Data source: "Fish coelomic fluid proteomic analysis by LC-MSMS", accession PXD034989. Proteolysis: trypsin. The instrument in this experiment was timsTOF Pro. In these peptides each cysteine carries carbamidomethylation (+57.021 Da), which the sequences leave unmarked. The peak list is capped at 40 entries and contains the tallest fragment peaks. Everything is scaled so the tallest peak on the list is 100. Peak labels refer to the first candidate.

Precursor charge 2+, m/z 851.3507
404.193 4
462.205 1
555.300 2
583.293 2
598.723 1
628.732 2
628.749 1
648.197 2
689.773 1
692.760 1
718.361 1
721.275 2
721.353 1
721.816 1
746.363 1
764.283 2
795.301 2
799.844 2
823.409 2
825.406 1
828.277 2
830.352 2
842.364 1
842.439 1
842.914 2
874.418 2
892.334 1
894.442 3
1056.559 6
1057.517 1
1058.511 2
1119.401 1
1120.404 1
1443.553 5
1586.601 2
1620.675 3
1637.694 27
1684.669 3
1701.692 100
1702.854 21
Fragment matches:
828.28  y6
1119.40  y8
628.73  y9++
692.76  y10++
721.28  y11++
583.29  b5
746.36  b6
874.42  b7
764.28  b12++
892.33  y7-CH4SO
555.30  a5
718.36  a6
1701.69  prec
1120.40  y8 M+1
Sequence: IFGQHYQM[+15.9949]GCECR
Probability correct: 90%
Other possibilities: none
PTMs: oxidation on M8
Molecular formula: C70H104N22O22S3
Matched intensity: 55%
Precursor neutral mass: 1700.687 Da